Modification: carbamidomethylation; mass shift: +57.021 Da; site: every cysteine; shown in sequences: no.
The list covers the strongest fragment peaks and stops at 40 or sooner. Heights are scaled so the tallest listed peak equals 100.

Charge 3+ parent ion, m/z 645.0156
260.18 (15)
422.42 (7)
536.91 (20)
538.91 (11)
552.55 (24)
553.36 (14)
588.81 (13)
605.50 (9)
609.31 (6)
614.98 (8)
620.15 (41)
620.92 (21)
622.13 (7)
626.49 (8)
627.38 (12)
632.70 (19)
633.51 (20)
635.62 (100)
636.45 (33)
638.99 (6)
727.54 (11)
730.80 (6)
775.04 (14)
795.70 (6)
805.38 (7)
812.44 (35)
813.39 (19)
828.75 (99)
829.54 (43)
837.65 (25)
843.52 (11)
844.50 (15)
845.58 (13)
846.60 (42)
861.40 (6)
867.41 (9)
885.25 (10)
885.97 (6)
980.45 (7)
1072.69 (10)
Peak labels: {"260.18": "y2 +LK", "812.44": "y7", "1072.69": "y9 +PY", "536.91": "y9²⁺", "605.50": "y10²⁺ +H", "727.54": "y12²⁺ +FP", "846.60": "y14²⁺ +TH", "627.38": "b5", "861.40": "b7 +PH", "730.80": "b12²⁺", "609.31": "b5-H2O", "843.52": "b7-H2O", "844.50": "b7-NH3", "837.65": "b14²⁺ or y14-H2O²⁺", "638.99": "prec-H2O³⁺", "813.39": "y7 13C"}
Possible peptides:
1. QITHFPHPYPQLVDLK (confident)
Mods: none | Formula: C92H137N23O23 | Calculated monoisotopic mass: 1932.0258 Da | Precursor error: -0.4 ppm | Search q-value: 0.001 | Protein match: Probable glutamyl endopeptidase, chloroplastic (KP509_01G107700, A0A8T2VP26) | Residues: 635-650 | Measured neutral mass: 1932.025 Da

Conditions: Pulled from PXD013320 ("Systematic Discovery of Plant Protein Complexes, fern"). The sample was sourced from Ceratopteris richardii. The sample: run type: fraction series; material: frond extract; extract: native extract, size exclusion chromatography. Proteolysis was carried out with trypsin. Acquisition was done on Orbitrap Fusion. Low-resolution MS/MS; allow 0.5 m/z on fragment masses.